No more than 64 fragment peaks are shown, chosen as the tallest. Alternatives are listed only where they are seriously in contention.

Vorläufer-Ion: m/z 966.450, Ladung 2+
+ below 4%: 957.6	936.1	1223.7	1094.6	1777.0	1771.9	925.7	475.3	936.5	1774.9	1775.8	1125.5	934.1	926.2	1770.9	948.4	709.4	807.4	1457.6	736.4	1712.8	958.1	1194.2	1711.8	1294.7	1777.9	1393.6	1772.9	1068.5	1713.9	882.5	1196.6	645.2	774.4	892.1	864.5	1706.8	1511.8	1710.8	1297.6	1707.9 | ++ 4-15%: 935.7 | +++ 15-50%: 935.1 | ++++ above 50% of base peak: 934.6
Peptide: [+304.2071]-GIC[+57.0215]TAGTEEAC[+57.0215]M[+15.9949]VGR
Confidence: very likely, 90%
Runners-up: none
Modified residues: a TMTpro tag on the N-terminus, carbamidomethylation on C3, carbamidomethylation on C11 and oxidation on M12 | Formula: C70[13C]7H131N21[15N]2O28S3 | Calculated monoisotopic mass: 1930.8872 Da
Marked peaks:
- b2, 475.3
- prec-H2O^2+, 957.6
- b8, 1094.6
- b9, 1223.7
- b10, 1294.7

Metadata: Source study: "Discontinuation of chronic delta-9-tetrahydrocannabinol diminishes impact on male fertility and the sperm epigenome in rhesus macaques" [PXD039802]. This one is from Macaca mulatta. Experimental condition: run type: fraction series; material: seminal fluid; mixed conditions: pre-THC, moderate THC, heavy THC and post-discontinuation samples plus pooled reference. Proteolytic enzyme: trypsin. Acquisition instrument: Orbitrap Fusion. Expect fragment mass errors of up to 0.5 m/z.